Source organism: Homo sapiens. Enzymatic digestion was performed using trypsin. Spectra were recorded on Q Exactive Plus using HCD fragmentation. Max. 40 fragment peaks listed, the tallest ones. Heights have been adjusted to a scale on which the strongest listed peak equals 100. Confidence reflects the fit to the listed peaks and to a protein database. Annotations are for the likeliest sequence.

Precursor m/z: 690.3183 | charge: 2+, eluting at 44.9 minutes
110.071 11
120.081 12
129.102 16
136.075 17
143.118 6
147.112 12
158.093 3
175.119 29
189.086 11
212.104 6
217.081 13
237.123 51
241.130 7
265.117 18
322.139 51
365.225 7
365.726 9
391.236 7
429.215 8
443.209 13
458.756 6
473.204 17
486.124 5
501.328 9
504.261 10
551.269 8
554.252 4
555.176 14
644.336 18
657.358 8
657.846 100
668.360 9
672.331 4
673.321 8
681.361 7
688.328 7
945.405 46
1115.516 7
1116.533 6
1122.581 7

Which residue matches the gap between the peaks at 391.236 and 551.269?
The gap amounts to 160.033; the matching residue is cysteine (C) with carbamidomethylation at residue mass 160.031.

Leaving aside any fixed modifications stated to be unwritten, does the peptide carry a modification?
Yes. Modification list: carbamidomethylation on C6 and carbamidomethylation on C8.

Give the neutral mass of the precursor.
From (m/z − 1.00728) × 2 we get 1378.622 Da.

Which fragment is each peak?
y1 +K at 147.112; y3 +PF at 391.236; y4 +C[Carbamidomethyl] at 551.269; y5 +H at 688.328; y7 +PC[Carbamidomethyl] at 945.405; y7 2+ at 473.204; y9 +GL at 1115.516; b2 +TY at 265.117; b3 +G at 322.139; y1-H2O at 129.102; a2 at 237.123; int(PC[Carbamidomethyl]HC[Carbamidomethyl]) at 555.176; imm. H at 110.071; imm. F at 120.081; imm. Y at 136.075

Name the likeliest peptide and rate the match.
TYGLPC[Carbamidomethyl]HC[Carbamidomethyl]PFK - confident